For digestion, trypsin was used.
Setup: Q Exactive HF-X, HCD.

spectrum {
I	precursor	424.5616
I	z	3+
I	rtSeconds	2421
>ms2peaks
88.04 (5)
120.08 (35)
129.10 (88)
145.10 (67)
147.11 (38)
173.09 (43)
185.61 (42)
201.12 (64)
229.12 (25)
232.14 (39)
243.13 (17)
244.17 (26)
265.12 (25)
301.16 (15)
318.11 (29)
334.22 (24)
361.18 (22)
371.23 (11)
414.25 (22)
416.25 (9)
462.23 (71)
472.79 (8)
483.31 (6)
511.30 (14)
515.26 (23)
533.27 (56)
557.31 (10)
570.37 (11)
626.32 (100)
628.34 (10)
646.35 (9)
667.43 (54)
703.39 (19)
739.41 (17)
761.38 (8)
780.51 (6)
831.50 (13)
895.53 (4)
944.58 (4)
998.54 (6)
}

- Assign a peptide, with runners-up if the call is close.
  GRSPLDLATEGR
P(correct): 99%

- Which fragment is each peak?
  232.14 -> y2, 361.18 -> y3, 462.23 -> y4, 533.27 -> y5, 646.35 -> y6, 761.38 -> y7, 301.16 -> b3, 511.30 -> b5, 626.32 -> b6, 739.41 -> b7, 515.26 -> y5-18, 628.34 -> y6-18, 483.31 -> a5, 88.04 -> imm(D)
Further peaks fit a co-eluting peptide: TAVCDIPPRGLK [z=3] - 147.11 -> y1, 173.09 -> b2, 570.37 -> y5, 667.43 -> y6, 780.51 -> y7, 895.53 -> y8, 998.54 -> y9